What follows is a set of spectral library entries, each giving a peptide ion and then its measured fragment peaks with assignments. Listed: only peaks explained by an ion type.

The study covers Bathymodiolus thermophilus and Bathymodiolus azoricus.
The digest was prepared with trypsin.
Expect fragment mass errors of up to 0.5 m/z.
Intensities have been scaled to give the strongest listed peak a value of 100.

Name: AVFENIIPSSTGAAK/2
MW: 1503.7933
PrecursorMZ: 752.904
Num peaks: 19
534.34 1 y6
544.30 3 b5-NH3
657.37 14 b6-NH3
658.42 4 b6-NH3 M+1
668.07 7 y13++
674.39 24 b6
675.39 4 b6 M+1
700.42 1 y8-H2O
718.41 100 y8
719.45 26 y8 M+1
770.43 32 b7-NH3
771.44 8 b7-NH3 M+1
787.48 29 b7
788.53 10 b7 M+1
831.49 51 y9
832.49 19 y9 M+1
944.56 5 y10
945.57 2 y10 M+1
1058.58 8 y11 or b10
Match probability: 99%